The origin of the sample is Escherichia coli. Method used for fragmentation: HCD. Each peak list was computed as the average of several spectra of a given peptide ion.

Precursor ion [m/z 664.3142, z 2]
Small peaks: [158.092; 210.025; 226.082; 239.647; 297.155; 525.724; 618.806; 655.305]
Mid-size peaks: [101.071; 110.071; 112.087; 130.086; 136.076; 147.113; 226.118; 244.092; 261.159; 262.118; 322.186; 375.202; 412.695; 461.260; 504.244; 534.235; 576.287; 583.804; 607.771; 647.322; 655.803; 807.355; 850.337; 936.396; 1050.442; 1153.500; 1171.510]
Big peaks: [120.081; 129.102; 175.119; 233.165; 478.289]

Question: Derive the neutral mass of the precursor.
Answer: (m/z − 1.00728) × 2 = 1326.614 Da.

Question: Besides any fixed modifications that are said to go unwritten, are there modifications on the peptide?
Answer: Yep: carbamidomethylation on C5.

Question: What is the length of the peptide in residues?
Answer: Residues: 10.

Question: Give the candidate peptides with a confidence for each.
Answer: {"LFNEC(+57.02)ADFRR": "99%"}

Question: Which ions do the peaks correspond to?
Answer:
imm. R-NH3	112.087
imm. F	120.081
y1-NH3	158.092
y1	175.119
internal-NE-H2O	226.082
a2	233.165
internal-NE	244.092
b2	261.159
internal-FN	262.118
b3	375.202
y6++	412.695
y3-NH3	461.260
y3	478.289
b4	504.244
y8-NH3++	525.724
y8++	534.235
y4-NH3	576.287
y9++	607.771
y5-NH3	647.322
parent-H2O++	655.305
parent-NH3++	655.803
y6-NH3	807.355
b7	850.337
y7-NH3	936.396
y8-NH3	1050.442
b9	1153.500

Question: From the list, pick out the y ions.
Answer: y1, y3, y6, y8 and y9.

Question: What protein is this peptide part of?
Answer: Nus factor SuhB (suhB, P0ADG4), residues 175 to 184.

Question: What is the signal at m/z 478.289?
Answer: For m/z 478.289, the assignment is y3: the last 3 residues (FRR), charge 1+.

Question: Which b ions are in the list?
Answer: b2, b3, b4, b7 and b9.